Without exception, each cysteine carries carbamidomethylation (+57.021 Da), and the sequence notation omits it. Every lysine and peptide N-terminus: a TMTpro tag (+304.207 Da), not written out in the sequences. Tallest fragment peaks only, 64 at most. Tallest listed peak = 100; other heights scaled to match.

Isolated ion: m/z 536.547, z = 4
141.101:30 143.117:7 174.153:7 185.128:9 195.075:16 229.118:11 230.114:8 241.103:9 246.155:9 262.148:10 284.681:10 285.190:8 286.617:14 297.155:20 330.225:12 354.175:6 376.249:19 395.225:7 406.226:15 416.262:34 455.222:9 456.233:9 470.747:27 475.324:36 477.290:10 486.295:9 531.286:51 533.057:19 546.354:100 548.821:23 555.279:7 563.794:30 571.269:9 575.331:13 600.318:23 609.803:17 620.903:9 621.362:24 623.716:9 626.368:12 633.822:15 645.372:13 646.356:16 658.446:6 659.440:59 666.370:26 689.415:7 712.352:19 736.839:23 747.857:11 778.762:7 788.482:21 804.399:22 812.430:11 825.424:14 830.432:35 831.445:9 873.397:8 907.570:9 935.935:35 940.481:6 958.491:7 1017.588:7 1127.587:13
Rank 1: AVAIETQPAQGELDAVAR [secure]
Chemical formula: C86[13C]7H156N24[15N]2O31
Bonds covered: 11 of 17
Protein's organism: Homo sapiens
Explained peaks:
141.101 30 ?
143.117 7 ?
174.153 7 ?
185.128 9 internal-AI
195.075 16 ?
229.118 11 internal-LD
230.114 8 internal-TQ
241.103 9 ?
246.155 9 y(2)+
262.148 10 ?
284.681 10 ?
285.190 8 ?
286.617 14 ?
297.155 20 internal-QPA
330.225 12 ?
354.175 6 internal-PAQG
376.249 19 b(1)+
395.225 7 ?
406.226 15 ?
416.262 34 y(4)+
455.222 9 ?
456.233 9 ?
470.747 27 y(9)-H2O++
475.324 36 b(2)+
477.290 10 ?
486.295 9 ?
531.286 51 y(5)+
533.057 19 ?
546.354 100 b(3)+
548.821 23 ?
555.279 7 y(11)-NH3++
563.794 30 y(11)++
571.269 9 ?
575.331 13 ?
600.318 23 ?
609.803 17 ?
620.903 9 ?
621.362 24 ?
623.716 9 ?
626.368 12 ?
633.822 15 ?
645.372 13 ?
646.356 16 ?
658.446 6 ?
659.440 59 b(4)+
666.370 26 ?
689.415 7 ?
712.352 19 ?
736.839 23 ?
747.857 11 ?
778.762 7 ?
788.482 21 b(5)+
804.399 22 ?
812.430 11 y(8)-H2O+
825.424 14 ?
830.432 35 y(8)+
831.445 9 ?
873.397 8 ?
907.570 9 ?
935.935 35 ?
940.481 6 y(9)-H2O+
958.491 7 y(9)+
1017.588 7 b(7)+
1127.587 13 ?

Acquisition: Sampled organism(s): Homo sapiens. Sample conditions: run type: fraction series; material: spinal cord tissue; extract: high-pH reversed-phase peptide fraction; fraction: 55. Enzyme used for proteolysis: trypsin. Spectra from Orbitrap Astral, fragmentation method HCD.